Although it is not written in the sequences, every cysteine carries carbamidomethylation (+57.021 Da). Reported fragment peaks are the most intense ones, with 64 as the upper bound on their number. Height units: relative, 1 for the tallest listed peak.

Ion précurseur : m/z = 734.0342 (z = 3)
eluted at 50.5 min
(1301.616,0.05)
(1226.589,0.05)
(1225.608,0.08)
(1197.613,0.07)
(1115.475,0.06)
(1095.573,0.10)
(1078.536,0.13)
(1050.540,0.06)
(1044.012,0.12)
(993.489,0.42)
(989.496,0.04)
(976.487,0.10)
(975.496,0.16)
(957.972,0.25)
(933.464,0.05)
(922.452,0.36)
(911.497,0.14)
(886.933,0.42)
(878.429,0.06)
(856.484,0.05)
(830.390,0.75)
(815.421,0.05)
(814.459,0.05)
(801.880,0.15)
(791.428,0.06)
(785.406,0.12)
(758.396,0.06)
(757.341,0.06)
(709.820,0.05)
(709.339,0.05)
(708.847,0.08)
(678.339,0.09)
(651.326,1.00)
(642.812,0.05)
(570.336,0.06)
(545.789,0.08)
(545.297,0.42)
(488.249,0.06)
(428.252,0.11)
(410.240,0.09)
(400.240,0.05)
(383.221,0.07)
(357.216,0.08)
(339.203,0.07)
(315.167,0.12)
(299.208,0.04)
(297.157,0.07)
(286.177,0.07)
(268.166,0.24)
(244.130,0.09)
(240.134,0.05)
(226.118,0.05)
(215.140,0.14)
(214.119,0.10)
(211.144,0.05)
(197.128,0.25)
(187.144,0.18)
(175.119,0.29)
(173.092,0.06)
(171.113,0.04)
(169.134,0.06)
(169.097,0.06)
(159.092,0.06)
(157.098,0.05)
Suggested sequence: LTAAALGWDPDRTTADLAADR
Confidence in the match: fairly confident
Alternatives: none close
Modifications: none | Formula: C94H150N28O33 | Calculated monoisotopic mass: 2199.0920 Da | Bond coverage: 11 of 20 | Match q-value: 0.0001 | From protein: Bifunctional NAD(P)H-hydrate repair enzyme (nnrD, Q0RRN2) | Location: 411-431 | Precursor neutral mass: 2199.081 Da | Residues the ladder does not order: P10-R12, T13-D20
Ions assigned:
159.092  imm. W
171.113  int(LG)
173.092  int(TA)
175.119  y(1)
187.144  a(2)
197.128  b(2)-18
214.119  int(AAA)
215.140  b(2)
226.118  int(TAA-18)
244.130  int(TAA)
268.166  b(3)-18
286.177  b(3)
315.167  int(TAAA)
339.203  b(4)-18
357.216  b(4)
410.240  b(5)-18
428.252  b(5)
642.812  y(12)-17(2+)
651.326  y(12)(2+)
708.847  y(13)(2+)
801.880  y(14)(2+)
830.390  y(15)(2+)
886.933  y(16)(2+)
922.452  y(17)(2+)
933.464  y(9)
957.972  y(18)(2+)
993.489  y(19)(2+)
1044.012  y(20)(2+)

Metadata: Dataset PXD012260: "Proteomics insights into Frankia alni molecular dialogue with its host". The analysed material came from Frankia alni ACN14a. Experimental condition: strain: ACN14a. The protease here was trypsin. Measurements were performed with Q Exactive as the instrument.